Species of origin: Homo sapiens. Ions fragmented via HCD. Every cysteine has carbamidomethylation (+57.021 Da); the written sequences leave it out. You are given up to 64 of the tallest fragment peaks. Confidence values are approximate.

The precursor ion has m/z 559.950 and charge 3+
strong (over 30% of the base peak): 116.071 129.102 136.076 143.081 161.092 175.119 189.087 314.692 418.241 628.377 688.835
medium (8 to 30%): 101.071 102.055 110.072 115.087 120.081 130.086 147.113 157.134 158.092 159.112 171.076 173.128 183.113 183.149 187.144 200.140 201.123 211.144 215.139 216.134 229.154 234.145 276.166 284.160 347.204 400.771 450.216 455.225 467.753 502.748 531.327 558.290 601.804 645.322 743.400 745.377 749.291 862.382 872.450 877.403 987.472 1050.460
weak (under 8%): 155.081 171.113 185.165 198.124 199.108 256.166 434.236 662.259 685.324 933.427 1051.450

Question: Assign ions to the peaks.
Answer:
- 175.12: y(1) +R
- 276.17: y(2) +T
- 347.20: y(3) +A
- 418.24: y(4) +A
- 531.33: y(5) +L
- 628.38: y(6) +P
- 314.69: y(6)^2
- 743.40: y(7) +D
- 872.45: y(8) +E
- 987.47: y(9) +D
- 558.29: y(10)^2 +K
- 601.80: y(11)^2 +S
- 645.32: y(12)^2 +S
- 688.84: y(13)^2 +S
- 745.38: y(14)^2 +I
- 189.09: b(2) +ST
- 1050.46: b(10)
- 158.09: y(1)-NH3
- 171.08: b(2)-H2O
- 284.16: b(3)-H2O
- 161.09: a(2)
- 115.09: internal-AA-CO
- 143.08: internal-AA
- 173.13: internal-IS-CO
- 183.11: internal-IS-H2O
- 183.15: internal-PL-CO
- 187.14: internal-TI-CO
- 198.12: internal-SK-H2O
- 201.12: internal-IS
- 211.14: internal-PL
- 215.14: internal-TI
- 216.13: internal-SK
- 256.17: internal-LAA
- 102.06: E immonium

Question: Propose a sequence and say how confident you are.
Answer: {"STISSSKDEDPLAATR": 0.99}

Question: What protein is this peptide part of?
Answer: tRNA methyltransferase 10 homolog C (TRMT10C, Q7L0Y3), residues 80 to 95.

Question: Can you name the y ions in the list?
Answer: y1, y2, y3, y4, y5, y6, y7, y8, y9, y10, y11, y12, y13 and y14.

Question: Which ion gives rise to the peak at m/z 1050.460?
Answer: m/z 1050.460 = b(10); the first 10 residues (STISSSKDED), charge 1+.